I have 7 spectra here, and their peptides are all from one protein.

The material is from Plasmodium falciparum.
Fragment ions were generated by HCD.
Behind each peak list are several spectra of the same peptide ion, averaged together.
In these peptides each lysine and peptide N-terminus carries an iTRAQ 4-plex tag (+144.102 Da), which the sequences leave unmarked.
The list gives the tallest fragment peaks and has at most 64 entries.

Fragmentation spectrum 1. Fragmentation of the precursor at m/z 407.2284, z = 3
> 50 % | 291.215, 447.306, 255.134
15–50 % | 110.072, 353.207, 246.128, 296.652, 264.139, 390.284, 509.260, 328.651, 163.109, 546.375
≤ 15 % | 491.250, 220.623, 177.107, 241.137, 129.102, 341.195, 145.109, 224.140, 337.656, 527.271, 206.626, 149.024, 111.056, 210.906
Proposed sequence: AHSSM(ox)VGVK
Conf.: 0.99
Not ruled out: none
Ions assigned: 110.072 imm. H, 145.109 cleaved tag, 177.107 b2^2, 220.623 b3^2, 255.134 b4-H2O^2, 264.139 b4^2, 291.215 y1, 328.651 b5-H2O^2, 337.656 b5^2, 353.207 b2, 390.284 y2, 447.306 y3, 509.260 b4-H2O, 527.271 b4, 546.375 y4

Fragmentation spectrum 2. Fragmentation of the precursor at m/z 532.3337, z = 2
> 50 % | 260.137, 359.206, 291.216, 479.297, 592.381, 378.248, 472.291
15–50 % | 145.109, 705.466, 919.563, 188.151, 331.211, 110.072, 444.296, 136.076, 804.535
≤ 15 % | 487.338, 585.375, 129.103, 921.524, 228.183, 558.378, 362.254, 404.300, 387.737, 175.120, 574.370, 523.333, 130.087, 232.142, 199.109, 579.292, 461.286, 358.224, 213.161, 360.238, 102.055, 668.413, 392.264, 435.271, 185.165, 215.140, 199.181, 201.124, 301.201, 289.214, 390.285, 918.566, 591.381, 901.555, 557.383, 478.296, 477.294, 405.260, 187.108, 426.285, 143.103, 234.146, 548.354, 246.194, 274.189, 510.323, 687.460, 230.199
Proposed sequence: DVILTSK
Conf.: 0.99
Not ruled out: none
Ions assigned: 145.109 cleaved tag, 185.165 int VI-CO, 213.161 int VI, 215.140 int LT, 232.142 a1, 260.137 b1, 274.189 y1-NH3, 291.216 y1, 331.211 a2, 359.206 b2, 360.238 y2-H2O, 378.248 y2, 444.296 a3, 461.286 y3-H2O, 472.291 b3, 479.297 y3, 523.333 precursor-H2O^2, 557.383 a4, 574.370 y4-H2O, 585.375 b4, 592.381 y4, 668.413 b5-H2O, 687.460 y5-H2O, 705.466 y5, 804.535 y6

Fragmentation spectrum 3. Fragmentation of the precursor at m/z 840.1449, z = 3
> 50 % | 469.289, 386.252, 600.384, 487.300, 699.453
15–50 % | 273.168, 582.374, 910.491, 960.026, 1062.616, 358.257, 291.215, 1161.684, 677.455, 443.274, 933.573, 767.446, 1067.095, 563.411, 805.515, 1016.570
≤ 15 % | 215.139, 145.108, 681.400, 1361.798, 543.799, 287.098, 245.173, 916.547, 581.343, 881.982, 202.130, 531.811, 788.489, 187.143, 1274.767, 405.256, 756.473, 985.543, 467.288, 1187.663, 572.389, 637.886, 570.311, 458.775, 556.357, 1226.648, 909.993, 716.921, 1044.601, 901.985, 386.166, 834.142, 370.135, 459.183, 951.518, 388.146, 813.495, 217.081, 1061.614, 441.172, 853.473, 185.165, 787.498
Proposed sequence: GAITIVGGGDTASLVEQQNKK
Conf.: 0.99
Not ruled out: none
Ions assigned: 145.108 cleaved tag, 187.143 int IT-CO, 202.130 b1, 215.139 int IT, 217.081 int DT, 245.173 a2, 273.168 b2, 287.098 int GGGD, 291.215 y1, 358.257 a3, 386.166 int EQQ, 386.252 b3, 458.775 y5-NH3^2, 467.288 y5^2, 469.289 b4-H2O, 487.300 b4, 531.811 y6^2, 563.411 y2, 572.389 a5, 581.343 y7^2, 582.374 b5-H2O, 600.384 b5, 637.886 y8^2, 677.455 y3, 681.400 y9^2, 699.453 b6, 716.921 y10^2, 756.473 b7, 767.446 y11^2, 787.498 y4-H2O, 788.489 y4-NH3, 805.515 y4, 813.495 b8, 834.142 precursor-H2O^3, 853.473 y13^2, 881.982 y14^2, 901.985 y15-NH3^2, 910.491 y15^2, 916.547 y5-NH3, 933.573 y5, 951.518 y16-NH3^2, 960.026 y16^2, 985.543 b10, 1016.570 y17^2, 1044.601 y6-H2O, 1062.616 y6, 1067.095 y18^2, 1161.684 y7, 1226.648 b13-H2O, 1274.767 y8, 1361.798 y9

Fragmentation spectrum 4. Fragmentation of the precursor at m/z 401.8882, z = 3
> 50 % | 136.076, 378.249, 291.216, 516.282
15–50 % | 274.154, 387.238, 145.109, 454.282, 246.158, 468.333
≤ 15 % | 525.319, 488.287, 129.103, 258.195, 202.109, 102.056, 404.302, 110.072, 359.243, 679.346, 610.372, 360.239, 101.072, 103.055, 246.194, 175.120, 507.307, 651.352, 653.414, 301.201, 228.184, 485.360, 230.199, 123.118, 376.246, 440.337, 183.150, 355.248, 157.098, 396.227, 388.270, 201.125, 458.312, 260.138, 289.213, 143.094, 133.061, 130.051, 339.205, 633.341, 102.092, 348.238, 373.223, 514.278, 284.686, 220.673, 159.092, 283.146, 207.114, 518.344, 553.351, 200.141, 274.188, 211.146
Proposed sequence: ELEYFSK
Conf.: 0.99
Not ruled out: none
Ions assigned: 102.056 imm. E, 136.076 imm. Y, 145.109 cleaved tag, 246.158 a1, 274.154 b1, 274.188 y1-NH3, 291.216 y1, 359.243 a2, 360.239 y2-H2O, 378.249 y2, 387.238 b2, 488.287 a3, 507.307 y3-H2O, 516.282 b3, 525.319 y3, 651.352 a4, 679.346 b4

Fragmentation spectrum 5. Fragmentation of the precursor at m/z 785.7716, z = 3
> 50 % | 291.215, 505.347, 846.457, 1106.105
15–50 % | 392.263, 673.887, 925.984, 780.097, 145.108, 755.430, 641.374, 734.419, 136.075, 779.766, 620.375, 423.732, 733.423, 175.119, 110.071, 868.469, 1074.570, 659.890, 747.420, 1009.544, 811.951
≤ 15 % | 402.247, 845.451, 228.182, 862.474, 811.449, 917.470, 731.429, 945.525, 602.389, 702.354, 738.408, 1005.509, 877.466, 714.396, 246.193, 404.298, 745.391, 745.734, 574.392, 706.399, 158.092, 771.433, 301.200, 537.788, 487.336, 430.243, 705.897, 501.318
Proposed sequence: ANKEDVEKFQNDLTK
Conf.: 0.99
Not ruled out: none
Ions assigned: 145.108 cleaved tag, 291.215 y1, 392.263 y2, 402.247 int KE, 423.732 b5^2, 487.336 y3-H2O, 501.318 int VEK, 505.347 y3, 537.788 b7^2, 574.392 a3, 602.389 b3, 620.375 y4, 641.374 y8^2, 673.887 b8^2, 705.897 y9^2, 706.399 y9^2 M+1, 731.429 b4, 734.419 y5, 747.420 b9^2, 755.430 y10^2, 779.766 precursor-H2O^3, 780.097 precursor-NH3^3, 811.449 b10^2, 811.951 b10^2 M+1, 845.451 y6-NH3, 846.457 b5, 862.474 y6, 868.469 b11^2, 877.466 y12^2, 917.470 b12-NH3^2, 925.984 b12^2, 945.525 b6, 1009.544 y7, 1074.570 b7

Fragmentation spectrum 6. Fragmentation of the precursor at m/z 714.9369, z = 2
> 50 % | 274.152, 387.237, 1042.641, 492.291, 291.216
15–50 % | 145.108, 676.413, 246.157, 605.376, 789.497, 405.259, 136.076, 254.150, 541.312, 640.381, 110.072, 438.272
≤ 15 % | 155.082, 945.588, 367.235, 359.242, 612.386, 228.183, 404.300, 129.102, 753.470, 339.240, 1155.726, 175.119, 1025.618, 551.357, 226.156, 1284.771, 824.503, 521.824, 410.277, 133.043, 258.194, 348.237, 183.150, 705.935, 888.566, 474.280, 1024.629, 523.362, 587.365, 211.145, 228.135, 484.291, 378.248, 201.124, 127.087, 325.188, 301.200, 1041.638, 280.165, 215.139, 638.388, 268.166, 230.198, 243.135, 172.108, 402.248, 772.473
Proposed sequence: ELPGVLALSNK
Conf.: 0.99
Not ruled out: none
Ions assigned: 127.087 int PG-CO, 145.108 cleaved tag, 155.082 int PG, 183.150 int LP-CO, 201.124 int LS, 211.145 int LP, 246.157 a1, 254.150 int PGV, 268.166 int LPG, 274.152 b1, 291.216 y1, 359.242 a2, 367.235 int LPGV, 387.237 b2, 405.259 y2, 438.272 int PGVLA, 474.280 y3-H2O, 484.291 b3, 492.291 y3, 521.824 y9^2, 541.312 b4, 551.357 int PGVLAL, 587.365 y4-H2O, 605.376 y4, 612.386 a5, 640.381 b5, 676.413 y5, 705.935 precursor-H2O^2, 753.470 b6, 772.473 y6-NH3, 789.497 y6, 824.503 b7, 888.566 y7, 945.588 y8, 1024.629 b9, 1025.618 y9-NH3, 1042.641 y9, 1155.726 y10

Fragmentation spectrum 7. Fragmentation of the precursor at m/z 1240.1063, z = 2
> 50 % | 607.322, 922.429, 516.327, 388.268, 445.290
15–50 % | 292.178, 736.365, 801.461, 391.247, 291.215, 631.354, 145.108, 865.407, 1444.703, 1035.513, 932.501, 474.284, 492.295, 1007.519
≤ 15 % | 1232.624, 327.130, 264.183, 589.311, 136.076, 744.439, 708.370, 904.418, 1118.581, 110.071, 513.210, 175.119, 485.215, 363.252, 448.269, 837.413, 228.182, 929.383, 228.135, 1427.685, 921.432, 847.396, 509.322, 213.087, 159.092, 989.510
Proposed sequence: FVTDEEGIPDNWMGLDAGPK
Conf.: 0.99
Not ruled out: none
Ions assigned: 145.108 cleaved tag, 159.092 imm. W, 213.087 int PD, 264.183 a1, 291.215 y1, 292.178 b1, 327.130 int PDN, 363.252 a2, 388.268 y2, 391.247 b2, 445.290 y3, 474.284 b3-H2O, 492.295 b3, 513.210 int PDNW, 516.327 y4, 589.311 b4-H2O, 607.322 b4, 631.354 y5, 708.370 a5, 736.365 b5, 744.439 y6, 801.461 y7, 837.413 a6, 847.396 b6-H2O, 865.407 b6, 904.418 b7-H2O, 922.429 b7, 932.501 y8, 1007.519 a8, 1035.513 b8, 1118.581 y9, 1232.624 y10, 1427.685 y12-NH3, 1444.703 y12

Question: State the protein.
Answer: Phosphoglycerate kinase (PGK, P27362).

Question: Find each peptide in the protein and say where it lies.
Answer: ANKEDVEKFQNDLTK (141-155), AHSSMVGVK (171-179), ELEYFSK (192-198), FVTDEEGIPDNWMGLDAGPK (299-318), DVILTSK (325-331), GAITIVGGGDTASLVEQQNKK (365-385), ELPGVLALSNK (406-416).

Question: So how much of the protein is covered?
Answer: 90/416 residues (22%).